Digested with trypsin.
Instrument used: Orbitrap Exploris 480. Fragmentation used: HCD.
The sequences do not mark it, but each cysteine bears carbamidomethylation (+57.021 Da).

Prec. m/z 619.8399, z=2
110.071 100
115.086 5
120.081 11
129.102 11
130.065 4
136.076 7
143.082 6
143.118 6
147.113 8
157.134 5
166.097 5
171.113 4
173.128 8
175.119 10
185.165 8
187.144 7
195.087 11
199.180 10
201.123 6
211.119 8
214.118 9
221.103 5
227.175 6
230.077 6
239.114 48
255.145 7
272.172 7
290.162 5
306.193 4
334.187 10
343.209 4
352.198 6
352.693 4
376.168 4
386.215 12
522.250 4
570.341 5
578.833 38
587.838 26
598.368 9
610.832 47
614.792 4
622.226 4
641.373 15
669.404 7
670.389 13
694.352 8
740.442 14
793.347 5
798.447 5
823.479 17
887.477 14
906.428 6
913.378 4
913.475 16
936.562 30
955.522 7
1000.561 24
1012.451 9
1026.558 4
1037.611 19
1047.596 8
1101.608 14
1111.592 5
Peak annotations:
y1 +R 175.119
y2 +P 272.172
y3 +A 343.209
y5 +NL 570.341
y6 +A 641.373
y7 +V 740.442
y8 +M[Oxidation] 887.477
y9 +I 1000.561
y10 +T 1101.608
b2 +HT 239.114
b3 +I 352.198
y2-NH3 255.145
y8-CH4SO 823.479
y9-CH4SO 936.562
y10-CH4SO 1037.611
b2-H2O 221.103
b3-H2O 334.187
a2 211.119
p-CH4SO(2+) 587.838
p-H2O(2+) 610.832
int(VA-CO) 143.118
int(VA) 171.113
H immonium 110.071
Leading candidate: HTIM[Oxidation]VANLAPR
Estimated confidence: 99%
Alternatives: none
Theoretical neutral mass: 1237.6601 Da
Explained intensity: 58%
Measured neutral mass: 1237.665 Da
Order not shown by the fragments: N7-L8